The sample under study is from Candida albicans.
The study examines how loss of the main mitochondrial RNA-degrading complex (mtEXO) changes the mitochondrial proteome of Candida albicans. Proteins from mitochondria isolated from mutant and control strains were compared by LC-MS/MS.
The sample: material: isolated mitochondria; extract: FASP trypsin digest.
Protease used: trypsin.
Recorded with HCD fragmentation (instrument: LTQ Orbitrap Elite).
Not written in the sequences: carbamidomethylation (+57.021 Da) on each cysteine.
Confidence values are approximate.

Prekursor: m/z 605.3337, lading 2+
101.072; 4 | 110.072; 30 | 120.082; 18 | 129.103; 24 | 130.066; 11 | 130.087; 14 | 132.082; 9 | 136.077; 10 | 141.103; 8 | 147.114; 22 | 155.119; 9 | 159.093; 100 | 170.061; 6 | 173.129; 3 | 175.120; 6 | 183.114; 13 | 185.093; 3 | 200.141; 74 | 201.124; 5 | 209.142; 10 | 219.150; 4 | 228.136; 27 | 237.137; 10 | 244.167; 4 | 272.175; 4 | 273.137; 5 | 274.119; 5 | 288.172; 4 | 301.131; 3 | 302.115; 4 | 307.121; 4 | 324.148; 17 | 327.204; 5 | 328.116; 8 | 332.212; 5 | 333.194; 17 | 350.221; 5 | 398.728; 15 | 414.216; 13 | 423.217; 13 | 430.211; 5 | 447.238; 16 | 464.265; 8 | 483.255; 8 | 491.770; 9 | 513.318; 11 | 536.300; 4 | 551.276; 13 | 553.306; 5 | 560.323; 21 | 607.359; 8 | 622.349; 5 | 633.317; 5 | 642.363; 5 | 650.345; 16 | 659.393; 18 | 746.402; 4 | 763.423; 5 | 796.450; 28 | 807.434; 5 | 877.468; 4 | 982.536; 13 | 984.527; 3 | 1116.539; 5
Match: NLWHVINWK - secure, 99%
Modified residues: none; Calculated monoisotopic mass: 1208.6455 Da; Precursor error: +6.1 ppm; Cleavages seen: 7 of 8; Neutral mass: 1208.653 Da; Stretches of unproven order: N1-L2
Peak assignments:
| m/z | ion |
|---|---|
| 159.093 | imm W |
| 200.141 | a(2) |
| 110.072 | imm H |
| 796.450 | y(6) |
| 228.136 | b(2) |
| 129.103 | y(1)-H2O |
| 147.114 | y(1) |
| 560.323 | y(4) |
| 659.393 | y(5) |
| 333.194 | y(2) |
| 324.148 | int WH |
| 650.345 | b(5) |
| 447.238 | y(3) |
| 398.728 | y(6)++ |
| 130.087 | y(1)-NH3 |
| 551.276 | b(4) |
| 982.536 | y(7) |
| 423.217 | int WHV |
| 414.216 | b(3) |
| 237.137 | int HV |
| 209.142 | int HV-CO |
| 491.770 | y(7)++ |
| 464.265 | int HVIN |
| 483.255 | y(7)-NH3++ |
| 633.317 | b(5)-NH3 |
| 327.204 | int VIN |
| 763.423 | b(6) |
| 273.137 | int NW-CO |
| 430.211 | y(3)-NH3 |
| 622.349 | a(5) |
| 642.363 | y(5)-NH3 |
| 350.221 | int HVI |
| 877.468 | b(7) |
| 746.402 | b(6)-NH3 |
| 536.300 | int LWHV |
| 301.131 | int NW |